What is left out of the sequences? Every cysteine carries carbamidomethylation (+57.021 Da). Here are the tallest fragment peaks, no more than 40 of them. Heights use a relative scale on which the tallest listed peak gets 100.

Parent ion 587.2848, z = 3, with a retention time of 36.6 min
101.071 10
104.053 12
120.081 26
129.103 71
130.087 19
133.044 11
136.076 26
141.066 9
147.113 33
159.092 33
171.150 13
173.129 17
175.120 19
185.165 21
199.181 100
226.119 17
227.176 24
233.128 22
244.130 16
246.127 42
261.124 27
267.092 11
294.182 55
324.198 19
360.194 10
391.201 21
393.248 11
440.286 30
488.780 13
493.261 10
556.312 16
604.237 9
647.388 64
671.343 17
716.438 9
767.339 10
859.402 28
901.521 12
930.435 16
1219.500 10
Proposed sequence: LLDKACEAGMDYVFK (almost certain, 99%)
Molecular formula: C78H122N18O24S2; Mass error: +0.3 ppm; Backbone bonds with an ion: 9 of 14; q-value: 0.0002; Precursor neutral mass: 1758.833 Da; Order taken from the database: D3-A5, C6-E7, G9-M10
Fragment matches:
104.05 → immonium M
120.08 → immonium F
129.10 → y1-H2O
130.09 → y1-NH3
133.04 → immonium C(cam)
136.08 → immonium Y
147.11 → y1
199.18 → a2
227.18 → b2
244.13 → internal DK
294.18 → y2
393.25 → y3
556.31 → y4
671.34 → y5
767.34 → y13²⁺
859.40 → y7
930.44 → y8
1219.50 → y10

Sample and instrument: organism=Salmo salar. Sample details: material: blood serum. enzyme=trypsin. Which instrument and fragmentation? Q Exactive and HCD.